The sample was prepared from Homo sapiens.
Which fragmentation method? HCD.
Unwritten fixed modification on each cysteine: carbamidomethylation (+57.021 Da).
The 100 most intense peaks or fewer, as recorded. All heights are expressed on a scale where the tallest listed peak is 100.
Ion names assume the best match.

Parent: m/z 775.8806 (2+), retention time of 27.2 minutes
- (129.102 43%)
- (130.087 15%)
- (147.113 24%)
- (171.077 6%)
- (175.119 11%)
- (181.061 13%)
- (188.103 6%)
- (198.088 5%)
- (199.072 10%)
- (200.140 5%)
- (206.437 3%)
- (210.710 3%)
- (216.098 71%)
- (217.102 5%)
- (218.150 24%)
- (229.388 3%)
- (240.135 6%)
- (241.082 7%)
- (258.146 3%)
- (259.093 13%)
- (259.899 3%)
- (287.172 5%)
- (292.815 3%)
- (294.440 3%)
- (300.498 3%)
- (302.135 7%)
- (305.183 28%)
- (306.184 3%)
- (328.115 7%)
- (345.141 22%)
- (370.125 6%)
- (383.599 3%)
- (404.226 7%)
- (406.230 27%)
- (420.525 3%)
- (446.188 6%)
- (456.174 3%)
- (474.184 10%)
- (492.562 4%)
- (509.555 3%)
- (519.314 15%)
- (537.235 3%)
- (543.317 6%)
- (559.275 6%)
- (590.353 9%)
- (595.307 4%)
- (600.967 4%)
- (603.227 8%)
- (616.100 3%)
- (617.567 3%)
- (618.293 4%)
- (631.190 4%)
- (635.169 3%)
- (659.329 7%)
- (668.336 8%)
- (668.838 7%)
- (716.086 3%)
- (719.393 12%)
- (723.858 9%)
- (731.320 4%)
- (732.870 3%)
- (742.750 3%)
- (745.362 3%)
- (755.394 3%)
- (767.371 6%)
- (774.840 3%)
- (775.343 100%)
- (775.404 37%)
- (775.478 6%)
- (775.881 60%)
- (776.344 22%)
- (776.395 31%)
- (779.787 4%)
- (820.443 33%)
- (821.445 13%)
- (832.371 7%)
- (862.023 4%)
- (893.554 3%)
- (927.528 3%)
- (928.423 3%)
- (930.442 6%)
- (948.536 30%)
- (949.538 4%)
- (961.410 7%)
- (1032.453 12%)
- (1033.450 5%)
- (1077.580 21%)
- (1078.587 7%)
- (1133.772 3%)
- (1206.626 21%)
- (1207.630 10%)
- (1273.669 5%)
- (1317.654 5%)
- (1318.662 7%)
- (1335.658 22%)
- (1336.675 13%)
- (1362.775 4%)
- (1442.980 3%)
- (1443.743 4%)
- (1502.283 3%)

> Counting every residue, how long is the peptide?
Its length is 14 residues.

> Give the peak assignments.
129.10	y1-H2O
130.09	y1-NH3
147.11	y1
188.10	a2
198.09	b2-H2O
199.07	b2-NH3
200.14	y2-H2O
216.10	b2
217.10	b2 isotope
218.15	y2
240.14	int EK-H2O
241.08	int EE-H2O
258.15	int EK
259.09	int EE
287.17	y3-H2O
302.14	int TEA
305.18	y3
306.18	y3 isotope
328.12	b3-NH3
345.14	b3
406.23	y4
446.19	a4
456.17	b4-H2O
474.18	b4
519.31	y5
590.35	y6
595.31	y11-NH3(2+)
603.23	b5
659.33	y12-H2O(2+)
668.34	y12(2+)
668.84	y12(2+) isotope
719.39	y7
723.86	y13-NH3(2+)
731.32	b6
767.37	parent-NH3(2+)
775.88	parent(2+)
820.44	y8
821.45	y8 isotope
832.37	b7
948.54	y9
949.54	y9 isotope
961.41	b8
1032.45	b9
1033.45	b9 isotope
1077.58	y10
1078.59	y10 isotope
1206.63	y11
1207.63	y11 isotope
1317.65	y12-H2O
1318.66	y12-H2O isotope
1335.66	y12

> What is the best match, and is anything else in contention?
SQEEEKTEALTSAK, almost certain, 99%

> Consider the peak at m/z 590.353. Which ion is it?
m/z 590.353 is y6: the last 6 residues (ALTSAK), charge 1+.

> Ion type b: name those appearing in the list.
b2, b3, b4, b5, b6, b7, b8 and b9.